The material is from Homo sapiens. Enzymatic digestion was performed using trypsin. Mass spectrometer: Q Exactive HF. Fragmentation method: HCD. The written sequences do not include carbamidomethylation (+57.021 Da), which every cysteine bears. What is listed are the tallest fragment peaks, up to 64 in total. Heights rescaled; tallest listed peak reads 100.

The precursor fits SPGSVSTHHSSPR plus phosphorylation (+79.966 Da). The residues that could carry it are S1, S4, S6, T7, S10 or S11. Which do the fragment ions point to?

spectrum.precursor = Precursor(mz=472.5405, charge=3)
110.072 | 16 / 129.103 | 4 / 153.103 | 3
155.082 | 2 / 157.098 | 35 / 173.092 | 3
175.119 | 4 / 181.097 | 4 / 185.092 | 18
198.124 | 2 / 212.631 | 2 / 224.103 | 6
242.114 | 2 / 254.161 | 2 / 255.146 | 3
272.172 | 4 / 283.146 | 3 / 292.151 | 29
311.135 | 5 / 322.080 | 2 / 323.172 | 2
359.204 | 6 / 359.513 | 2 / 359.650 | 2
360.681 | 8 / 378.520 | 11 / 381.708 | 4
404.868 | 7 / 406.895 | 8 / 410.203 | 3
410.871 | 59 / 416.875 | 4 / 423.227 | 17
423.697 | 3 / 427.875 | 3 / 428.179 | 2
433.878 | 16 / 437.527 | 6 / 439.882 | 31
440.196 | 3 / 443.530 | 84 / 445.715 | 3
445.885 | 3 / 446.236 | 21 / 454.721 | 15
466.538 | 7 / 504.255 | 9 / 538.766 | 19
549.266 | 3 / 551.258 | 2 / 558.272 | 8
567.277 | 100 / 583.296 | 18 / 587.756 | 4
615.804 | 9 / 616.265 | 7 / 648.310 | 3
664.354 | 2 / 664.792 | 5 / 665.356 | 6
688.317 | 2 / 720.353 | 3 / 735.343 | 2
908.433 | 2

The modified site is S4, giving SPGS(+79.97)VSTHHSSPR. A modification at S4 accounts for y8++ at 454.721, y9++ at 504.255 and y8 at 908.433, whereas one at S6 does not. The fragment evidence, b2 at 185.092, y11++ at 616.265 and y12++ at 664.792, agrees with S4 but not with S1. Checked against y8++ at 454.721, y9++ at 504.255 and y8 at 908.433: S4 fits, no fit for T7.

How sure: 99%
Ions assigned: {"567.277": "y11-H3PO4++", "443.530": "y12+++", "157.098": "a2", "439.882": "p-H3PO4+++", "292.151": "y5++", "446.236": "y4", "538.766": "y10-H3PO4++", "185.092": "b2", "583.296": "y5", "110.072": "immonium H", "454.721": "y8++", "504.255": "y9++", "615.804": "y12-H3PO4++", "360.681": "y6++", "466.538": "p-H2O+++", "616.265": "y11++", "224.103": "b3-H2O", "359.204": "y3", "311.135": "b4-H3PO4", "664.792": "y12++", "272.172": "y2", "175.119": "y1", "587.756": "y10++", "410.203": "b5-H3PO4", "720.353": "y6", "283.146": "y5-H2O++", "255.146": "y2-NH3", "445.715": "y8-H2O++", "155.082": "int PG", "242.114": "b3", "908.433": "y8", "322.080": "int PGS(+79.97)", "735.343": "b8-H3PO4", "254.161": "y2-H2O"}